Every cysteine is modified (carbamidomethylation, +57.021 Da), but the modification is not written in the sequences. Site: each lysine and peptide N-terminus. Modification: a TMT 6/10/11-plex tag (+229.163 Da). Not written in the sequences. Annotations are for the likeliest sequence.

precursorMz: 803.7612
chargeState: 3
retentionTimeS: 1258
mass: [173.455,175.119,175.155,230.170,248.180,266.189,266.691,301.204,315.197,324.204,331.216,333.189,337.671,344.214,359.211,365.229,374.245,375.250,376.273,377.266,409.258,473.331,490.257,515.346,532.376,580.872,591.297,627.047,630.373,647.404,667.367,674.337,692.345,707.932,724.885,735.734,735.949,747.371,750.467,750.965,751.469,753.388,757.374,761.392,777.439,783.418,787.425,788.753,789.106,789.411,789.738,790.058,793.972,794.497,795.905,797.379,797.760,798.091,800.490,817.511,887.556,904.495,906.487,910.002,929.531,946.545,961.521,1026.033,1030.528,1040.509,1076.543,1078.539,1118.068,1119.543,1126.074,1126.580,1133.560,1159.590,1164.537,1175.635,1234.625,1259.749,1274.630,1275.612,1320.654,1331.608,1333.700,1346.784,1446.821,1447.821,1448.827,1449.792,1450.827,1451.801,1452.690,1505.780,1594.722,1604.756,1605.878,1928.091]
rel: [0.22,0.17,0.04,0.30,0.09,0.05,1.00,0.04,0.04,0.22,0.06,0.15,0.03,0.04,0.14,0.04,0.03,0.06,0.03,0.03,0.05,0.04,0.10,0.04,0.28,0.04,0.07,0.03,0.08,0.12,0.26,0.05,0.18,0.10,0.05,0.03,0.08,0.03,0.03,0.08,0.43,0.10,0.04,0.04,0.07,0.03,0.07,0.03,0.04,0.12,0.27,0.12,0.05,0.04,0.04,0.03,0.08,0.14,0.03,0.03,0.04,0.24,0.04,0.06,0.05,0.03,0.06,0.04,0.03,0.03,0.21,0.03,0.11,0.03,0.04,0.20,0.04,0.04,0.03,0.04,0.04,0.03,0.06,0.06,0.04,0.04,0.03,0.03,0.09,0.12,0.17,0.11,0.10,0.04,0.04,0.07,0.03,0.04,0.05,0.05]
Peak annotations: [(175.119, "y1"), (532.376, "y2"), (266.691, "y2++"), (647.404, "y3"), (324.204, "y3++"), (817.511, "y5"), (409.258, "y5++"), (946.545, "y6"), (1175.635, "y8"), (667.367, "y10++"), (724.885, "y11++"), (1505.780, "y12"), (753.388, "y12++"), (910.002, "y15++"), (1026.033, "y17++"), (359.211, "b1"), (490.257, "b2"), (591.297, "b3"), (692.345, "b4"), (904.495, "b6"), (961.521, "b7"), (1076.543, "b8"), (1133.560, "b9"), (1234.625, "b10"), (1118.068, "b17++"), (515.346, "y2-NH3"), (630.373, "y3-NH3"), (365.229, "y4-NH3++"), (800.490, "y5-NH3"), (929.531, "y6-NH3"), (674.337, "b4-H2O"), (787.425, "b5-H2O"), (331.216, "a1"), (797.760, "parent-H2O+++"), (798.091, "parent-NH3+++"), (230.170, "cleaved tag")]
Top candidate: EMTTIVGDGTTQEAVN(deam)KR
Assignment confidence: very strong
Mods: deamidation on N16 | Precursor mass error: -0.2 ppm | Intensity explained: 52% | Bond coverage: 14 of 17 | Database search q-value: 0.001

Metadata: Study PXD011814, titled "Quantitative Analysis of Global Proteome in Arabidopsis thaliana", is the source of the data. Biological source: Arabidopsis thaliana. Experimental condition: material: seedling. Digest: trypsin. The measurements used Q Exactive as the mass spectrometer and HCD for fragmentation.